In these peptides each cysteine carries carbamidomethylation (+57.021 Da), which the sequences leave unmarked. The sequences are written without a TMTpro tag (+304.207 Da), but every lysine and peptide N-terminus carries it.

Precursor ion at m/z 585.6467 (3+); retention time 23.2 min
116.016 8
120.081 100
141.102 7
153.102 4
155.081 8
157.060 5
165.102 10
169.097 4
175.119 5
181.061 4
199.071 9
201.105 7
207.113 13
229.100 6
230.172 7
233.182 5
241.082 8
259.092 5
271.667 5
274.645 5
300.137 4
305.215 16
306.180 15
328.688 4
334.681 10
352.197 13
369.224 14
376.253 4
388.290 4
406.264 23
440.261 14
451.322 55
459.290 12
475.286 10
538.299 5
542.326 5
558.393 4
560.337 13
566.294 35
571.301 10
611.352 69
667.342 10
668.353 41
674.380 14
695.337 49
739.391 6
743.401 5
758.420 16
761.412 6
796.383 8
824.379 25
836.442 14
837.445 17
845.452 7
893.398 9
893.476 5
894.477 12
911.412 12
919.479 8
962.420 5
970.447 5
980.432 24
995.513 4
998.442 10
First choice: PGTNSTGPAPMAPPR
Estimated confidence: 0.99
Could also be: none found
Molecular formula: C69[13C]7H124N20[15N]2O23S
Calculated mass: 1753.9106 Da
Mass error: +4.4 ppm
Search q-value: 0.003
Protein match: Transcription intermediary factor 1-beta (TRIM28, Q13263)
Residues: 413-427
Taxon: Homo sapiens
Measured neutral mass: 1753.918 Da
Stretches of unproven order: P1-G2, T6-G7
Marked peaks: 668.35: y6; 305.22: tag ion; 674.38: b4; 369.22: y3; 836.44: y8; 440.26: y4; 352.20: y3-NH3; 560.34: b3; 459.29: b2; 334.68: y6++; 571.30: y5; 919.48: b7; 761.41: b5; 739.39: y7; 542.33: b3-H2O; 175.12: y1; 743.40: b5-H2O; 300.14: int(APM)

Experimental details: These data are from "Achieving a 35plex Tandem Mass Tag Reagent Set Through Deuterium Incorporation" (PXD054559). Biological source: Homo sapiens. Digestion was done with trypsin. Fragmentation by HCD.